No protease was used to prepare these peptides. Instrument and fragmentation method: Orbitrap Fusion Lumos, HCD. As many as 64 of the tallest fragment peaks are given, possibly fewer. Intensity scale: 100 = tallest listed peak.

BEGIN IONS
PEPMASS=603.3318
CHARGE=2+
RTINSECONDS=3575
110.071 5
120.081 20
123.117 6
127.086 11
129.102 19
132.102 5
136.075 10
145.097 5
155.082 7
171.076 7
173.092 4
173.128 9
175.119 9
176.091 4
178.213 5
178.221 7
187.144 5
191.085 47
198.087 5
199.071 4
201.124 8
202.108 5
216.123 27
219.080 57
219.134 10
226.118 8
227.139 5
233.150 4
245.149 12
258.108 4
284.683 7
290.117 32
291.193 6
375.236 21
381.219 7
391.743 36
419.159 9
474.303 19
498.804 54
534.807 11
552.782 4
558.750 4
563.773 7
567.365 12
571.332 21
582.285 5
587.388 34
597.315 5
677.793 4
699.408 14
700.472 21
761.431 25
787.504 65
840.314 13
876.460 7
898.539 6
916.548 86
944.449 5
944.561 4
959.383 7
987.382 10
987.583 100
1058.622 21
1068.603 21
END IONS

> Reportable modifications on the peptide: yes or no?
Yes. Reportable: oxidation on M1.

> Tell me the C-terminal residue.
It is arginine (R).

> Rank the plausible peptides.
M(+15.99)AAESLLVTVR
Est. probability: 0.99

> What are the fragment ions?
y(1) 175.119
y(3) 375.236
y(4) 474.303
y(5) 587.388
y(6) 700.472
y(7) 787.504
y(8) 916.548
y(9) 987.583
y(10) 1058.622
b(2) 219.080
b(3) 290.117
b(4) 419.159
y(8)-H2O 898.539
b(2)-CH4SO 155.082
b(3)-CH4SO 226.118
a(2) 191.085
precursor-CH4SO++ 571.332
int SL-CO 173.128
int SL 201.124

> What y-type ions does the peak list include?
y1, y3, y4, y5, y6, y7, y8, y9 and y10.

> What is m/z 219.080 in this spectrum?
The ion b(2) accounts for m/z 219.080: the first 2 residues (MA), charge 1+.

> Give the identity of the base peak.
m/z 987.583 is y(9): the last 9 residues (AESLLVTVR), charge 1+.

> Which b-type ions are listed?
b2, b3 and b4.